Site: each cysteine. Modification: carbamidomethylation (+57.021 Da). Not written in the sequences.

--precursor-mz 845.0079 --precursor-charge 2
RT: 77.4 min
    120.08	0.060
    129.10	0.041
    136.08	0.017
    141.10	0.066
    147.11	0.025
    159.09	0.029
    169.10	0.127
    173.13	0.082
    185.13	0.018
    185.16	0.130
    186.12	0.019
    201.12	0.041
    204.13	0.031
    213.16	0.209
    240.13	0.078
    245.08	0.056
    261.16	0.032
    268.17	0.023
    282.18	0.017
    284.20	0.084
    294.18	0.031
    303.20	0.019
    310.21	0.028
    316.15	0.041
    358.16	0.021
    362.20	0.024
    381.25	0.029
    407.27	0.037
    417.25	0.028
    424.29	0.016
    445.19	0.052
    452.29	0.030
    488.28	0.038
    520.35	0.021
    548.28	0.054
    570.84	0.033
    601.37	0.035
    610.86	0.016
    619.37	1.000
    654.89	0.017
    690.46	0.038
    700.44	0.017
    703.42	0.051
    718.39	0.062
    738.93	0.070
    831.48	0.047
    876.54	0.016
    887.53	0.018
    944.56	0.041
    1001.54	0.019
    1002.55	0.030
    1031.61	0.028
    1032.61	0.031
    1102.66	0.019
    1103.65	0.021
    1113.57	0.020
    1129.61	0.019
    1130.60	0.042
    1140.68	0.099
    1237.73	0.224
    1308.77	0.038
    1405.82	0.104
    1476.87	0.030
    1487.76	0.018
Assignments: 129.10 = y1-H2O, 141.10 = int. AP-CO, 147.11 = y1, 159.09 = W immonium, 169.10 = int. AP, 185.16 = a2, 213.16 = b2, 240.13 = int. APA, 261.16 = y2, 268.17 = int. VAP, 284.20 = b3, 294.18 = int. PPV, 310.21 = int. PVI, 362.20 = y3, 381.25 = b4, 407.27 = int. PPVI, 424.29 = a5, 452.29 = b5, 520.35 = int. PPVIL, 548.28 = y4, 570.84 = y10++, 610.86 = y11-NH3++, 619.37 = y11++, 654.89 = y12++, 703.42 = y13++, 718.39 = y6, 738.93 = y14++, 831.48 = y7, 944.56 = y8, 1140.68 = y10, 1237.73 = y11, 1308.77 = y12, 1405.82 = y13, 1476.87 = y14
Proposed peptide: IVAPAPPVILGIWTNK, 0.99
Mods: none | Elemental formula: C82H133N19O19 | Error: -0.7 ppm | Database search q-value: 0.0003 | From protein: Ig-like domain-containing protein (PSYICH_LOCUS13804, A0A9P0GKQ7) | Organism: Psylliodes chrysocephalus | Order not fixed by the main ion series: I1-V2, P7-V8, G11-I12

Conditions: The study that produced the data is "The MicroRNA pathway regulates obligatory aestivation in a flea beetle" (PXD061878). The sample derives from Psylliodes chrysocephalus. Experimental condition: material: whole body, adult females (pool of 4). Digested with trypsin. Run on Q Exactive, fragmented with HCD.